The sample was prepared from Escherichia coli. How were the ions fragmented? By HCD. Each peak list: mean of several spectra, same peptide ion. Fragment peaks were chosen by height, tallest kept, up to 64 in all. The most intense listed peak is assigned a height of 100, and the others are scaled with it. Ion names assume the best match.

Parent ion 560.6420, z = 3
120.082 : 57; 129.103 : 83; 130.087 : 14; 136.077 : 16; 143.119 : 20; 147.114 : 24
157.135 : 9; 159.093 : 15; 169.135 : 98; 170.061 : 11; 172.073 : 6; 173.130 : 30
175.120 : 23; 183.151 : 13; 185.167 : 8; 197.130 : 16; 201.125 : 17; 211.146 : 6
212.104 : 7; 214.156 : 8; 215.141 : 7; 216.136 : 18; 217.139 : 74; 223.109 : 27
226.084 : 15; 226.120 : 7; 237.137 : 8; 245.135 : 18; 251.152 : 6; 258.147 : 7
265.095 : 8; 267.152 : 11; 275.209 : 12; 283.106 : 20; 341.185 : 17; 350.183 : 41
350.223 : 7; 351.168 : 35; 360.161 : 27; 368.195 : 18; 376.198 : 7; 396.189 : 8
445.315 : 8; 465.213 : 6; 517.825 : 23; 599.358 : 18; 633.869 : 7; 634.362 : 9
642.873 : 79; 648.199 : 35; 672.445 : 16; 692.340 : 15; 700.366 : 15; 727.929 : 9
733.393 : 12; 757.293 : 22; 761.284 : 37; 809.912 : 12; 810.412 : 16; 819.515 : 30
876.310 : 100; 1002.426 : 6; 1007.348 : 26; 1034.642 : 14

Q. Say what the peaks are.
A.
* 147.114 = y1 +K
* 275.209 = y2 +K
* 445.315 = y4 +GL
* 672.445 = y6 +IN
* 819.515 = y7 +F
* 1034.642 = y9 +SK
* 517.825 = y9^2
* 599.358 = y10^2 +Y
* 642.873 = y11^2 +S
* 727.929 = y13^2 +GI
* 226.084 = b2 +Q(-17.03)N
* 283.106 = b3 +G
* 396.189 = b4 +I
* 129.103 = y1-18
* 130.087 = y1-17
* 633.869 = y11-18^2
* 634.362 = y11-17^2
* 265.095 = b3-18
* 465.213 = b5-18
* 368.195 = a4
* 258.147 = internal GIS
* 120.082 = immonium F
* 136.077 = immonium Y

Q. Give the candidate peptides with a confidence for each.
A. Q(-17.03)NGISYSKFINGLKK, probability 0.99